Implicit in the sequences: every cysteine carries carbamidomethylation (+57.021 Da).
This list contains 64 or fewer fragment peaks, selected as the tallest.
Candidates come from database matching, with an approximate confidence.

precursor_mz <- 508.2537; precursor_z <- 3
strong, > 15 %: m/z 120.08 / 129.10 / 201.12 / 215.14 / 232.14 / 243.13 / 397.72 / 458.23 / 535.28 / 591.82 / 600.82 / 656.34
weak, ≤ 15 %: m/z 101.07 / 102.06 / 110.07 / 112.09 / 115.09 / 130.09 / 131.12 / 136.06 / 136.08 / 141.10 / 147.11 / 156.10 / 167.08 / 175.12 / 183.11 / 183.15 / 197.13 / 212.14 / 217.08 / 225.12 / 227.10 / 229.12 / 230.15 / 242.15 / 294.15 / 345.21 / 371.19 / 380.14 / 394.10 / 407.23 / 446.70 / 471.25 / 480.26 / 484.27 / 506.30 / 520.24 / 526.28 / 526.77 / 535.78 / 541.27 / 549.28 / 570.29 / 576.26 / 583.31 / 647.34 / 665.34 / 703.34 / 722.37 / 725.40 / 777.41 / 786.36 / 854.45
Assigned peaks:
101.07 imm(Q)
102.06 imm(E)
112.09 imm(R-NH3)
120.08 imm(F)
175.12 y(1)
215.14 a(2)
225.12 b(2)-H2O
227.10 internal PE
232.14 y(2)
242.15 internal LQ
243.13 b(2)
371.19 internal ELQ
397.72 y(7)-H3PO4²⁺
446.70 y(7)²⁺
458.23 y(4)
471.25 y(8)-H3PO4²⁺
484.27 b(8)-H3PO4²⁺
520.24 y(8)²⁺
535.28 y(9)-H3PO4²⁺
541.27 y(5)-H3PO4
591.82 y(10)-H3PO4²⁺
656.34 y(11)-H3PO4²⁺
Proposed sequence: LELQFPRT(ph)PEGR (0.99)
Elemental formula: C64H104N19O22P; Calculated mass: 1521.7341 Da; Precursor mass error: +3.4 ppm; Matched intensity: 49%; Backbone bonds with an ion: 6 of 11; From protein: Nestin (NES, P48681); Organism: Homo sapiens; Neutral mass: 1521.739 Da

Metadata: The sample analysed here came from Homo sapiens. The sample: health: multiple myeloma; strain: AMO-1; extract: phosphopeptide enrichment (Fe3+-IMAC). Peptides were produced with trypsin as the protease. Note that the data were acquired on Q Exactive Plus with HCD fragmentation.